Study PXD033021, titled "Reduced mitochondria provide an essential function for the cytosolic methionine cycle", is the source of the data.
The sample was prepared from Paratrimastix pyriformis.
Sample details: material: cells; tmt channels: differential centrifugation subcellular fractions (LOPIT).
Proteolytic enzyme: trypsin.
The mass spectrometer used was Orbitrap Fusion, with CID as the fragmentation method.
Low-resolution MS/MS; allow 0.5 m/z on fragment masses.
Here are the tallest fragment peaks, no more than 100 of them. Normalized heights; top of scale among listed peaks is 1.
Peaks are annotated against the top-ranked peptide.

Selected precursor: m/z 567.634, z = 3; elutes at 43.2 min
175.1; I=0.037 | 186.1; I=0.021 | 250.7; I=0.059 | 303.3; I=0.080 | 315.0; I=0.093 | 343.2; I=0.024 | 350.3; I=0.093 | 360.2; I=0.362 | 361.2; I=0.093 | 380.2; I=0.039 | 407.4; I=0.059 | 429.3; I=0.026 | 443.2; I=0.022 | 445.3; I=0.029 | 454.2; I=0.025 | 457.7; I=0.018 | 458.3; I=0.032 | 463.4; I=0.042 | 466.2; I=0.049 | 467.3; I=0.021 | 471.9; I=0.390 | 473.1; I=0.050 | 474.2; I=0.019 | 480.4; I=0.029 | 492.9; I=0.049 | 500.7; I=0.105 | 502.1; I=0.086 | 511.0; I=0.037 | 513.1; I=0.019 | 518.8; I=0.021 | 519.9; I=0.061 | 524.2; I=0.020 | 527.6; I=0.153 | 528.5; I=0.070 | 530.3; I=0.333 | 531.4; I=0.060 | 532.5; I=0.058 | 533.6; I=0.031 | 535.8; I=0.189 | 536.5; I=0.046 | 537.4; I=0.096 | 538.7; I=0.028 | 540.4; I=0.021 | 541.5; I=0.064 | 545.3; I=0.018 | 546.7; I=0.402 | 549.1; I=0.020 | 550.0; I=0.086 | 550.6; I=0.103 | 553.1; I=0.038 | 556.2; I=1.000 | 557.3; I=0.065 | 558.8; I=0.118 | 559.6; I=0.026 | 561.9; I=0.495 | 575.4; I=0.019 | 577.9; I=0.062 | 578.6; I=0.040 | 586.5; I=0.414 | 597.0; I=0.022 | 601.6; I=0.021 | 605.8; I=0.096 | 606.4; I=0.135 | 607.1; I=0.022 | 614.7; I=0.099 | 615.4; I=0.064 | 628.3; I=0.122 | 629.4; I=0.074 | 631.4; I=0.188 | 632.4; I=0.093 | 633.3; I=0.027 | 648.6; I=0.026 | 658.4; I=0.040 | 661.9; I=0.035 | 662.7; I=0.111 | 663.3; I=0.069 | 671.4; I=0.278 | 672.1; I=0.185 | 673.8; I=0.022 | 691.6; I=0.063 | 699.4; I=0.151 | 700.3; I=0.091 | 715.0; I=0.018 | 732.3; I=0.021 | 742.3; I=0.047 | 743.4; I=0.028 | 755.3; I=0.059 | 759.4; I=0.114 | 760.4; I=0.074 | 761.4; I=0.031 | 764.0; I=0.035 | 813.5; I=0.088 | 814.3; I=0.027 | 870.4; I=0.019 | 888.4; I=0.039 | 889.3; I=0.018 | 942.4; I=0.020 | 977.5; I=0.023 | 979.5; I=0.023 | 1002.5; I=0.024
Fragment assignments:
y1: 175.1
y2: 303.3
y3: 360.2
y5: 530.3
y6: 631.4
y7: 759.4
y7++: 380.2
y8: 888.4
y9: 1002.5
y9++: 502.1
y10++: 537.4
b2: 429.3
b5: 699.4
b5++: 350.3
b6: 813.5
b7++: 471.9
b8++: 535.8
b9++: 586.5
b10++: 614.7
y3-NH3: 343.2
b10-H2O++: 605.8
b11++ or a5: 671.4
parent-H2O+++: 561.9
y3 iso1: 361.2
y5 iso1: 531.4
y6 iso1: 632.4
b6 iso1: 814.3
y8 iso1: 889.3
Top candidate: (+229.16)-QAAQANEQTGIGQR, probability 0.99
Molecular formula: C66[13C]4H118N23[15N]O25; Intensity explained: 45%; Bond coverage: 11 of 13; Protein: Uncharacterized protein (PAPYR_5601, A0ABQ8UK89); Organism: Paratrimastix pyriformis